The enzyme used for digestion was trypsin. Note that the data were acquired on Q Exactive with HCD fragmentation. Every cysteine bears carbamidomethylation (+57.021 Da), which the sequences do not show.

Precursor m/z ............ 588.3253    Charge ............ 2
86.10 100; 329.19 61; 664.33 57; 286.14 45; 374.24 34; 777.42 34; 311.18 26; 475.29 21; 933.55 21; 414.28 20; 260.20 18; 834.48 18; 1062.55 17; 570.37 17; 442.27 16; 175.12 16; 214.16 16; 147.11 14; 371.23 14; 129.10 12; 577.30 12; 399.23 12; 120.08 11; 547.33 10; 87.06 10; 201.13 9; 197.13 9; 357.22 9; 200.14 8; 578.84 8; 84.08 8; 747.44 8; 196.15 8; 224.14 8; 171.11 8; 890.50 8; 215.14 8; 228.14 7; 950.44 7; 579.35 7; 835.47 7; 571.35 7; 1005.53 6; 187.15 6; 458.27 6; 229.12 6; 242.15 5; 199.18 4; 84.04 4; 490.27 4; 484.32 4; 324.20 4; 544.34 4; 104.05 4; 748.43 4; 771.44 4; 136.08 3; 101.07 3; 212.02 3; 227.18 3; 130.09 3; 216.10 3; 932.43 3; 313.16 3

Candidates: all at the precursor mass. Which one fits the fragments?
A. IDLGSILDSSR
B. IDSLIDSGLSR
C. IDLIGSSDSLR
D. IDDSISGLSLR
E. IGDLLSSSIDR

Answer: E
b and y ions with a match: 6 for A, 3 for B, 6 for C, 3 for D and 11 for E.

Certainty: 0.99
Peak assignments: immonium L/I (86.10) | b2 (171.11) | y1 (175.12) | b3 (286.14) | a4 (371.23) | b4 (399.23) | y4 (490.27) | y5 (577.30) | y6 (664.33) | y7 (777.42) | y8 (890.50) | y9 (1005.53) | y10 (1062.55)